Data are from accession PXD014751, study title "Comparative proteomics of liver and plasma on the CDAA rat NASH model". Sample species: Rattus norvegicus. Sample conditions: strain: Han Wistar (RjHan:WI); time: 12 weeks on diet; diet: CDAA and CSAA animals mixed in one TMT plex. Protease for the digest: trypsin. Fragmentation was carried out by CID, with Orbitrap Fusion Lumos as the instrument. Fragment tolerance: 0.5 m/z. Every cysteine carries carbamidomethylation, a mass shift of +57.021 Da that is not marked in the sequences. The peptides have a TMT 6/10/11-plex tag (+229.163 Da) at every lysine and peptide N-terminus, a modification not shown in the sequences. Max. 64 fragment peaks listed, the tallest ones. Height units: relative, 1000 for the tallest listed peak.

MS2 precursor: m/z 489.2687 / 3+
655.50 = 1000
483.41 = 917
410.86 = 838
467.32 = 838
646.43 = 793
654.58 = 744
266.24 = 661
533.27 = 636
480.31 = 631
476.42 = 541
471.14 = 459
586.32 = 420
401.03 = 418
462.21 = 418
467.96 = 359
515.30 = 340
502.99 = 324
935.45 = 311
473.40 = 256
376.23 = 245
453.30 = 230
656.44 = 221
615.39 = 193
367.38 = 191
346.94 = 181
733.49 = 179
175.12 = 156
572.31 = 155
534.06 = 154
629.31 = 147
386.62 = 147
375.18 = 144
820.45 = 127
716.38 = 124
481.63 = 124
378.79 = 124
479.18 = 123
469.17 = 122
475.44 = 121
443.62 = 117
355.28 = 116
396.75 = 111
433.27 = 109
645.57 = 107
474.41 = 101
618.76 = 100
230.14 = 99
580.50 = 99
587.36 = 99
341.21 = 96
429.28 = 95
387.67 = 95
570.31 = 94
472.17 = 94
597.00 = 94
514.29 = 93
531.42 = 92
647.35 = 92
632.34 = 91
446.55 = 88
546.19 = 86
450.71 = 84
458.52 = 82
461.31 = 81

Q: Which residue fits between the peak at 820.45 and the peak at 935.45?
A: The interval measures 115.00 and matches aspartate (D), residue mass 115.03.

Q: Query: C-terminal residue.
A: The residue is arginine (R).

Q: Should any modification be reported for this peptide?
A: No reportable modification.

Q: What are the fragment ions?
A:
175.12,y1
266.24,y4++
367.38,y6++ or b5++
410.86,b6++
476.42,y8++
483.41,precursor-H2O+++
502.99,b8-H2O++
514.29,y4-NH3
515.30,b3
531.42,y4
586.32,b4
587.36,b4 M+1
646.43,y5 or b10++
733.49,b5 or y6
820.45,b6
935.45,b7

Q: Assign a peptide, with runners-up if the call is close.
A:
1) GVEAFSDSLRR (85%)
2) GVEAFSDSIRR (10%)

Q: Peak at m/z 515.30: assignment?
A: m/z 515.30 is due to b3, that is, the first 3 residues (GVE), charge 1+.

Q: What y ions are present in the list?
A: y1, y4 and y8.

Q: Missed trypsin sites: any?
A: Cleavage was missed after R10, for a total of 1.